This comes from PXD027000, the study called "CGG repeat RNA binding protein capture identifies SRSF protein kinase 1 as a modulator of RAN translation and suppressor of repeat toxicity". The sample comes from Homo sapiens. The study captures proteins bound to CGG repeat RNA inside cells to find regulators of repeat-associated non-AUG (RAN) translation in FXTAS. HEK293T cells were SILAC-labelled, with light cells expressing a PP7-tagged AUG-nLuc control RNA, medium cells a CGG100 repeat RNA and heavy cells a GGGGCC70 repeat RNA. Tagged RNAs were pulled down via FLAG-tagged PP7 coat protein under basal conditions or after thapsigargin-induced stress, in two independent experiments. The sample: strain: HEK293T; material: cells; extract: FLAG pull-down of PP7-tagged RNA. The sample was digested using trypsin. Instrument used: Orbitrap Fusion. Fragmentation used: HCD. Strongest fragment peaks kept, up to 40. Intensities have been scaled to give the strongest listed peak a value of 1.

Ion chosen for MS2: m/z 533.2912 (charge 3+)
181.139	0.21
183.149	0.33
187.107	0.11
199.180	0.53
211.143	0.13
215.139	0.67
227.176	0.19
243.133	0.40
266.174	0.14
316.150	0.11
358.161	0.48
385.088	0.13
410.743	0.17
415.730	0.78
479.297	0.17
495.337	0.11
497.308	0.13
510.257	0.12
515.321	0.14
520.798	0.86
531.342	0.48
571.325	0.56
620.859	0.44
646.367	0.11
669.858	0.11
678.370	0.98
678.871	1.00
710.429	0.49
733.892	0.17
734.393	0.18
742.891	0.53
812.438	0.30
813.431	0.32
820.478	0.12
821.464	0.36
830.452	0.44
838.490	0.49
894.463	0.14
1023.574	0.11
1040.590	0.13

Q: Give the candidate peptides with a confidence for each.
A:
1. IEDVTPIPSDSTR(+6)R(+6) [secure, 99%]

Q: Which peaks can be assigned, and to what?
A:
181.139	y1
531.342	y4
266.174	y4^2+
646.367	y5
830.452	y7
415.730	y7^2+
1040.590	y9
520.798	y9^2+
571.325	y10^2+
620.859	y11^2+
678.370	y12^2+
742.891	y13^2+
243.133	b2
358.161	b3
812.438	y7-H2O
813.431	y7-NH3
669.858	y12-NH3^2+
733.892	y13-H2O^2+
215.139	a2
183.149	int. PI-CO
211.143	int. PI
316.150	int. DVT
510.257	int. PIPSD
678.871	y12^2+ isotope
734.393	y13-H2O^2+ isotope

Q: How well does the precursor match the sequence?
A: The calculated m/z equals 533.2909; accordingly, the error equals +0.5 ppm.

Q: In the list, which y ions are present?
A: y1, y4, y5, y7, y9, y10, y11, y12 and y13.